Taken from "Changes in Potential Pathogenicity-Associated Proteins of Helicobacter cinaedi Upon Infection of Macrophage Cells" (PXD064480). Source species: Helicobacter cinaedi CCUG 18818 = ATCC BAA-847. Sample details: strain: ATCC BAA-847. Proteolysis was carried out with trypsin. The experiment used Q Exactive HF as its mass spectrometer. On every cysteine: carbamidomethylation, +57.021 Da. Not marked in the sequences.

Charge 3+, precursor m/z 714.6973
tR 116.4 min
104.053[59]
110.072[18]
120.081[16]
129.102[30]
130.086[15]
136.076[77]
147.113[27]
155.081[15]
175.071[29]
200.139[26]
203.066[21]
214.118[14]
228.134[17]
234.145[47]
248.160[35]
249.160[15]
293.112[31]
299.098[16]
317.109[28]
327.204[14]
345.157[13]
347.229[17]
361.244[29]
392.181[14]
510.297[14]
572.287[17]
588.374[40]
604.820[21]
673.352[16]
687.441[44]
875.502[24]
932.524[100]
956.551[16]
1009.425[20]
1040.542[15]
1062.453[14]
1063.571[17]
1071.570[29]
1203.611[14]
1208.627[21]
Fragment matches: 147.113 [y1 +K], 234.145 [y2 +S], 347.229 [y3 +I], 510.297 [y4 +Y], 673.352 [y5 +Y], 956.551 [y8 +GII], 1071.570 [y9 +N(+0.98)], 1208.627 [y10 +H], 604.820 [y10 2+], 203.066 [b2 +DS], 317.109 [b3 +N], 129.102 [y1-H2O], 130.086 [y1-NH3], 299.098 [b3-H2O], 175.071 [a2], 392.181 [int. YEV], 110.072 [imm. H], 136.076 [imm. Y]
Matches:
1) DSNLYEVIHN(+0.98)GIIYYISK, very strong, 98%
Elemental formula: C99H148N22O31 | Theoretical neutral mass: 2141.0681 Da | Precursor mass error: +0.9 ppm | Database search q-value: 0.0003 | Measured neutral mass: 2141.070 Da | Stretches of unproven order: D1-S2, L4-I8, G11-I13